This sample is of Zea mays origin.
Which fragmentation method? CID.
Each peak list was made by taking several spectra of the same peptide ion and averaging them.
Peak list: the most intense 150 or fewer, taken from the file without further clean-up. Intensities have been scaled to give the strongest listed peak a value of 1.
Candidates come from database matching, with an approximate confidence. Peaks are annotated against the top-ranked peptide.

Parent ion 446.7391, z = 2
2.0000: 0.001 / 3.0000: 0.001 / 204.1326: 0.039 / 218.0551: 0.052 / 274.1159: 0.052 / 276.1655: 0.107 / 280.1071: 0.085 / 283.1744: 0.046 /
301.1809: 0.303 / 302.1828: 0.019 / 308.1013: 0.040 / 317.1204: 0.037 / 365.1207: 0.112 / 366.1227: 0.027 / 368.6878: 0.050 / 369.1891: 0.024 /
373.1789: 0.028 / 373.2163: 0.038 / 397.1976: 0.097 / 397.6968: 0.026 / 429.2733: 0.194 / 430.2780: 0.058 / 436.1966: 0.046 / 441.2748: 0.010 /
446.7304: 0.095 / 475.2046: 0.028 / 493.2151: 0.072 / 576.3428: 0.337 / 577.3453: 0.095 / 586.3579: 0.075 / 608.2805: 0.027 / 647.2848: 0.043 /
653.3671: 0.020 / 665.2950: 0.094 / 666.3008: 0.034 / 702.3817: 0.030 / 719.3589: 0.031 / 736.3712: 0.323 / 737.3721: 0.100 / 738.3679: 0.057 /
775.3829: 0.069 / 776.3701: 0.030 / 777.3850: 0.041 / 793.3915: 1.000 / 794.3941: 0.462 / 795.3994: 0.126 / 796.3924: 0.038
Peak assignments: y2 +GK (204.13); y3 +P (301.18); y4 +K (429.27); y5 +F (576.34); y6 +C(cam) (736.37); y6++ (368.69); y7 +G (793.39); y7++ (397.20); b3 +VGC(cam) (317.12); y3-H2O (283.17); y7-NH3 (776.37); parent++ (446.73); internal-GC(cam) (218.06); internal-FK (276.17); internal-C(cam)F-CO (280.11); internal-C(cam)F (308.10); internal-GC(cam)F (365.12); internal-FKP (373.22); internal-C(cam)FK (436.20); internal-GC(cam)FK (493.22); y3 13C (302.18); internal-GC(cam)F 13C (366.12); y6++ 13C (369.19); y7++ 13C (397.70); y4 13C (430.28); y5 13C (577.35); y6 13C (737.37); y6 13C2 (738.37); y7 13C (794.39); y7 13C2 (795.40); y7 13C3 (796.39)
Ranked matches:
1. VGC(cam)FKPGK - 99%
Mods: carbamidomethylation on C3 | Matched intensity: 88% | Backbone bonds with an ion: 6 of 7 | Residues whose order the peaks leave open: G7-K8